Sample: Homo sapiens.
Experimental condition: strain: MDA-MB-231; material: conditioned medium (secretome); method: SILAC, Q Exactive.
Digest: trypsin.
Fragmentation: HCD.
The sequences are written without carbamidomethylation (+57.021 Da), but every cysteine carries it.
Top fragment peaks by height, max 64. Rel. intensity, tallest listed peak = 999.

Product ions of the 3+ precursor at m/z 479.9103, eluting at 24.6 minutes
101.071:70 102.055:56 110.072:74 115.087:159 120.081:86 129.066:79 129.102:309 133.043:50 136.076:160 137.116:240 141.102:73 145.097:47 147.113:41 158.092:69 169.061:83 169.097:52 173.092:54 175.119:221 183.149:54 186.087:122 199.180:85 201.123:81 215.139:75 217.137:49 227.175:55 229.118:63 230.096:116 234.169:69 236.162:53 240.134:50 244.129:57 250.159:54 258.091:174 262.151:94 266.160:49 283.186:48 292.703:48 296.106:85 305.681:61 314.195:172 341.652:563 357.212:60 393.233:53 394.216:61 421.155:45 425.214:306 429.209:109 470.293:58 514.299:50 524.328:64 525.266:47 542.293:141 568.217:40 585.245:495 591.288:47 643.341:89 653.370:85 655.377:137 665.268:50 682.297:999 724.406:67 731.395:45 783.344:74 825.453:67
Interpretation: GQKDLLTPCYSR (prob. 0.99)
Mass error: +0.6 ppm | Share of listed intensity explained: 64% | Cleavages seen: 9 of 11 | Protein match: Beta-hexosaminidase subunit beta (HEXB, P07686) | Protein positions: 301-312 | Species: Homo sapiens
Ion assignments: {"y5": 682.297, "y5^2": 341.652, "y4": 585.245, "y3": 425.214, "y1": 175.119, "int(PC)": 258.091, "Y immonium": 136.076, "b5": 542.293, "b6": 655.377, "b2": 186.087, "int(PC-CO)": 230.096, "b4": 429.209, "y2": 262.151, "int(LL-CO)": 199.180, "b2-NH3": 169.061, "int(DL-CO)": 201.123, "int(LT)": 215.139, "y6": 783.344, "Q immonium": 101.071, "a2": 158.092, "int(DL)": 229.118, "int(KDL)": 357.212, "int(KDLL)": 470.293, "int(KD)": 244.129, "int(LL)": 227.175, "y5-NH3": 665.268, "a5": 514.299, "C(cam) immonium": 133.043, "b5-NH3": 525.266, "int(PCY)": 421.155, "y4-NH3": 568.217}